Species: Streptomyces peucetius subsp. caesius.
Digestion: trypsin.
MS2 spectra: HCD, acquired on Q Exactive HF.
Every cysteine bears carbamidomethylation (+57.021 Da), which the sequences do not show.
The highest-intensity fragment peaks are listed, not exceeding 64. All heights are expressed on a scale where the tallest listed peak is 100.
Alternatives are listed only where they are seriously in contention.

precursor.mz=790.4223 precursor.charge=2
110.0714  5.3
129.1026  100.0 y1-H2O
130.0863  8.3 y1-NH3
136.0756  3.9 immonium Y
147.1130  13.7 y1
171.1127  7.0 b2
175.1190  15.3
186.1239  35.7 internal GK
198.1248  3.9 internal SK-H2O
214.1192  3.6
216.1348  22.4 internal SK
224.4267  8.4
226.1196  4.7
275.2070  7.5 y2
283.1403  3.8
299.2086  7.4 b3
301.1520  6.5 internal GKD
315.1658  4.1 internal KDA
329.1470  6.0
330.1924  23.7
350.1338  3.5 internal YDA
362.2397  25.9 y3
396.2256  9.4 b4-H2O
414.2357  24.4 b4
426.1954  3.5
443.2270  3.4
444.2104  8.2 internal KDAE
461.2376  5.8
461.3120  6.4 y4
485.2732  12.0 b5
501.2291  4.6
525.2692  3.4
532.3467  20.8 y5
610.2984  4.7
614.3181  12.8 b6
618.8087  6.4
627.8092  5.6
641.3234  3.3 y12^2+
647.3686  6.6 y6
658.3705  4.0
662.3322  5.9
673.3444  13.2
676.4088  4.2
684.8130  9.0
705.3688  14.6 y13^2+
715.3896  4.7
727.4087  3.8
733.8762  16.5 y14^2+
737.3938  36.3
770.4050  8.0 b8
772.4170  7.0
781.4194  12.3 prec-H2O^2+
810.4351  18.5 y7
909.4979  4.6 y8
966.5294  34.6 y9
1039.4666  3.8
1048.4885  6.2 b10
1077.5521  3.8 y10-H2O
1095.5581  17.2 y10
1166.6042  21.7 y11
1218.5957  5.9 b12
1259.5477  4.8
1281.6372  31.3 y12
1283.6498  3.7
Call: LGKDAEGVYDAVSKK
Certainty: 99%
PTMs: none
Monoisotopic mass: 1578.8253 Da
Error: +3.0 ppm
Measured neutral mass: 1578.830 Da